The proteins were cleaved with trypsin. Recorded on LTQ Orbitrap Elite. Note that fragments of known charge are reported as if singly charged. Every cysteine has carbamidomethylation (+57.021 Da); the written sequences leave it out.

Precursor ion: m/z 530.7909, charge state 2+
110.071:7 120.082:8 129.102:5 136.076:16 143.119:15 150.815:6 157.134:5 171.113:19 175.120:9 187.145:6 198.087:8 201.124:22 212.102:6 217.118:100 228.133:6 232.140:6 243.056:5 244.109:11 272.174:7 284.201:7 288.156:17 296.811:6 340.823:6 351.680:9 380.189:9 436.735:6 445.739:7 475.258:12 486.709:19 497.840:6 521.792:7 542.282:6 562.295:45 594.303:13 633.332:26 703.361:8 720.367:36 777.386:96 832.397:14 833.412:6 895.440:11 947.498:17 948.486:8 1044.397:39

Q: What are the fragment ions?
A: 143.119 -> a2 | 171.113 -> b2 | 175.120 -> y1 | 228.133 -> int. GLG | 232.140 -> y2 | 284.201 -> b3 | 351.680 -> y8-H2O^2 | 380.189 -> y9-H2O^2 | 436.735 -> y10-H2O^2 | 445.739 -> y10^2 | 475.258 -> y5 | 521.792 -> parent-H2O^2 | 562.295 -> y6 | 633.332 -> y7 | 720.367 -> y8 | 777.386 -> y9 | 947.498 -> y11

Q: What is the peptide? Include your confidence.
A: LGLGSASGSVGR (99%)

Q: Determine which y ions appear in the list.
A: y1, y2, y5, y6, y7, y8, y9, y10 and y11.